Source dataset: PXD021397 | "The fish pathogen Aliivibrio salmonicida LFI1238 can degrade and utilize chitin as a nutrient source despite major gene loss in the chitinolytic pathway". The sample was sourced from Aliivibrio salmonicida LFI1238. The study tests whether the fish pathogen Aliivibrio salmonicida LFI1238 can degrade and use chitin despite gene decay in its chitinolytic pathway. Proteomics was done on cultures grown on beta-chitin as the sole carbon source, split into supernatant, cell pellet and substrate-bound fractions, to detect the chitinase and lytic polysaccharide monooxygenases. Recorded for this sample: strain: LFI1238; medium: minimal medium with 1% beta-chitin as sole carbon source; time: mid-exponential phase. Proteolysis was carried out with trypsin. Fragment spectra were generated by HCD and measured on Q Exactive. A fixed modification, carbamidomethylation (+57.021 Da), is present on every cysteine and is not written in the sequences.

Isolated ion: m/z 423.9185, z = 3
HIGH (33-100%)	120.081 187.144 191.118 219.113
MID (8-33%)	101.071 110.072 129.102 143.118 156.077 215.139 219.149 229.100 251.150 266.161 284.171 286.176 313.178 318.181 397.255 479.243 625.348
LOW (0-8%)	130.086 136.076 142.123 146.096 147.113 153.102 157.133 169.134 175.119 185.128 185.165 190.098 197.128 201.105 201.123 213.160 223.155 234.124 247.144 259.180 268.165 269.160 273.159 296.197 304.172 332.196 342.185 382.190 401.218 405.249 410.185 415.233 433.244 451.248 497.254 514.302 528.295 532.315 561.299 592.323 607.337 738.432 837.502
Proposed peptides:
1. TLAFVLPMLHK (0.99)
PTMs: none
Formula: C61H100N14O13S
Theoretical neutral mass: 1268.7315 Da
Error: +1.7 ppm
Explained intensity: 84%
Cleavages seen: 9 of 10
Protein match: ATP-dependent RNA helicase (VSAL_II0657, B6ERS7)
Position in protein: 57-67
Measured neutral mass: 1268.734 Da
Stretches of unproven order: T1-L2
Annotated peaks: {"a2": 187.14, "Imm-F": 120.08, "int AF": 219.11, "int AF-CO": 191.12, "y5": 625.35, "Imm-H": 110.07, "b2": 215.14, "y2": 284.17, "b3": 286.18, "y2-H2O": 266.16, "int AFV": 318.18, "int FV-CO": 219.15, "int LH": 251.15, "y1-H2O": 129.10, "y3": 397.26, "int PM": 229.10, "int PMLH": 479.24, "y5 2+": 313.18, "int FV": 247.14, "y1": 147.11, "y6": 738.43, "int VL-CO": 185.17, "b4": 433.24, "int PM-CO": 201.11, "int LPM": 342.19, "y1-NH3": 130.09, "y4": 528.30, "y7": 837.50, "a4": 405.25, "int LH-CO": 223.16, "b4-H2O": 415.23, "int LA": 185.13, "int LA-CO": 157.13, "b5-H2O": 514.30, "int LAF": 332.20, "int MLH": 382.19, "b3-H2O": 268.17, "int VL": 213.16, "b2-H2O": 197.13, "b5": 532.32}